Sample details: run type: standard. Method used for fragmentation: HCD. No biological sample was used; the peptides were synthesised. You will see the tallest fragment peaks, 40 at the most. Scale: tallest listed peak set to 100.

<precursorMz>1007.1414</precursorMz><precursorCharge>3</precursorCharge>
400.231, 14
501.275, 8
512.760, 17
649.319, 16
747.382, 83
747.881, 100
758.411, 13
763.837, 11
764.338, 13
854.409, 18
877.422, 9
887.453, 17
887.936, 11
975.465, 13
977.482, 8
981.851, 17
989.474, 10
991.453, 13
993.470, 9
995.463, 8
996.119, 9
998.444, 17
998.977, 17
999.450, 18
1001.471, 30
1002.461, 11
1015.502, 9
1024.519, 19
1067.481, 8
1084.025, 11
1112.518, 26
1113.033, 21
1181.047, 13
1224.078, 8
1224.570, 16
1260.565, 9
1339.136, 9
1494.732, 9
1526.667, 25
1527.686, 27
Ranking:
#1 MAAADLSHGHYLSGDPVC(+57.02)LHEEKTPAGR - 90%
Chemical formula: C128H199N39O42S2; Mass error: -1.7 ppm; Bond coverage: 9 of 27; Measured neutral mass: 3018.402 Da; Stretches of unproven order: M1-L6, S7-H10, Y11-D15, P16-V17, C18-L19, E22-K23, P25-R28
Peaks accounted for:
mz,ion
400.231,y4
501.275,y5
758.411,y7
887.453,y8
1024.519,y9
512.760,y9++
649.319,y11++
747.382,y13++
1224.078,y22++
991.453,b10
1526.667,b15
763.837,b15++
998.444,b19++
1001.471,precursor-NH3+++
747.881,y13++ isotope
764.338,b15++ isotope
1224.570,y22++ isotope